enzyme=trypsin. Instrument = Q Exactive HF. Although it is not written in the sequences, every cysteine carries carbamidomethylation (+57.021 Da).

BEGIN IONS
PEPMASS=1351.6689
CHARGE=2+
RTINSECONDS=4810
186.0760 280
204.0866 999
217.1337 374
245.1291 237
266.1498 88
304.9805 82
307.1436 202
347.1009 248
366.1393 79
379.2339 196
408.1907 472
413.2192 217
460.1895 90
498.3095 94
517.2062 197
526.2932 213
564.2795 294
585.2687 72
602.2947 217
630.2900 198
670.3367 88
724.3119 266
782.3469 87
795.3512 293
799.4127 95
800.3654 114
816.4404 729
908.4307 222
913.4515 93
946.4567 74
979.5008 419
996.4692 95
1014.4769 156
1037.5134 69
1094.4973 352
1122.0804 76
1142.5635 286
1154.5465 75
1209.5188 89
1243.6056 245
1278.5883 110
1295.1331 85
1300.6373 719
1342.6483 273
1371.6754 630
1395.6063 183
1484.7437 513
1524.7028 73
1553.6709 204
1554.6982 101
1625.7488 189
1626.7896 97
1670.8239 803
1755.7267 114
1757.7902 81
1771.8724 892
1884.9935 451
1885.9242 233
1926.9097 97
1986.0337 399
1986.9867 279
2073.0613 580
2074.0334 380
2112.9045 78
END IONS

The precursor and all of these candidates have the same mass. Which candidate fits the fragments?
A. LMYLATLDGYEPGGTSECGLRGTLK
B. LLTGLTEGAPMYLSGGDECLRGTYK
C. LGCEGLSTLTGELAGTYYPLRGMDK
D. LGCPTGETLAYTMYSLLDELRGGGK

C, peptide LGCEGLSTLTGELAGTYYPLRGMDK.

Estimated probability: 99%
Assignments: internal-GCE (347.10), b4 (460.19), b5 (517.21), a6 (602.29), b6 (630.29), internal-PLRGMD (670.34), y7-NH3 (799.41), b8-H2O (800.37), y7 (816.44), b9-H2O (913.45), y8 (979.50), b10-H2O (1014.48), y21^2 (1122.08), y9 (1142.56), y10 (1243.61), b24^2 (1278.59), y24^2 (1295.13), y11 (1300.64), parent-H2O^2 (1342.65), y12 (1371.68), y13 (1484.74), y15 (1670.82), y16 (1771.87), y18 (1986.03), y19 (2073.06)